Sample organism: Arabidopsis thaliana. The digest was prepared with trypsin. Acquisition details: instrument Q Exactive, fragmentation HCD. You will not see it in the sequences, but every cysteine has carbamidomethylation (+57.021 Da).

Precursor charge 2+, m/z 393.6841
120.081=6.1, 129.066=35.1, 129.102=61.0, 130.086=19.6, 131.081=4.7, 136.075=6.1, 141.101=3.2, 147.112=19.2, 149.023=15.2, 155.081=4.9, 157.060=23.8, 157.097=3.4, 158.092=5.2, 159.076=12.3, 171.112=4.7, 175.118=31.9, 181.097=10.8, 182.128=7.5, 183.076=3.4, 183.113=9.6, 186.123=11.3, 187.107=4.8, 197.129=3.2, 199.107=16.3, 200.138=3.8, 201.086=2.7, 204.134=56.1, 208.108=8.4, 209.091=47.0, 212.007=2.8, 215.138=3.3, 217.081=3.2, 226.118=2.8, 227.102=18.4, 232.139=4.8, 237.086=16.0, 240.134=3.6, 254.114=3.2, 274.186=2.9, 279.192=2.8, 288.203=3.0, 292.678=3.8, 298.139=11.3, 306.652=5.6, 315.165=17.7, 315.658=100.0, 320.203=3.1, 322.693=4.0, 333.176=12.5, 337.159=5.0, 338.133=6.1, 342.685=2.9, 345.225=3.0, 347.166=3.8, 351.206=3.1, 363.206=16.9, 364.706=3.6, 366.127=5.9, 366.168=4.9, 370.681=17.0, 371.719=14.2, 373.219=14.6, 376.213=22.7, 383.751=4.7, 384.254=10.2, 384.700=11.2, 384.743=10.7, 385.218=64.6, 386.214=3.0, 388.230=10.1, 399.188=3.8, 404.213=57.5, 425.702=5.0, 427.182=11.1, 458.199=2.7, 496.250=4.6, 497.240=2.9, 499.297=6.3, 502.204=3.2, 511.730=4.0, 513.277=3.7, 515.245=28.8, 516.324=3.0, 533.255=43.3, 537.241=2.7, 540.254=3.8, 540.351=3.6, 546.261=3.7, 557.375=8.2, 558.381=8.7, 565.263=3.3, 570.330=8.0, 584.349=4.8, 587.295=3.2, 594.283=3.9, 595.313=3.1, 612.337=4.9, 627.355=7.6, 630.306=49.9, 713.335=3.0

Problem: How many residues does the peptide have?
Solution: A total of 7 residues.

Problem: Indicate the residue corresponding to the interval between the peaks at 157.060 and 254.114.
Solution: The residue matching the gap of 97.054 is proline (P), residue mass 97.053.

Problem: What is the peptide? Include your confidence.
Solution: (fo)-QPEAEGK
Conf.: 0.90

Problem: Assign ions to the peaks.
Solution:
mz,ion
315.66,y6^2+
129.10,y1-H2O
404.21,y4
204.13,y2
630.31,y6
209.09,internal-PE-H2O
533.26,y5
129.07,a1
515.25,y5-H2O
157.06,b1
130.09,y1-NH3
147.11,y1
227.10,internal-PE
315.17,y3-H2O
199.11,internal-PE-CO
237.09,b2-NH3
333.18,y3
298.14,internal-PEA
186.12,y2-H2O
427.18,internal-PEAE
366.13,b3-NH3
306.65,y6-H2O^2+
187.11,y2-NH3
183.08,internal-EA-H2O
254.11,b2
226.12,a2
201.09,internal-EA

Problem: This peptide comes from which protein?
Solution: ATP synthase subunit c, chloroplastic (atpH, P56760), residues 42 to 48; number of other genes with the same peptide: 3.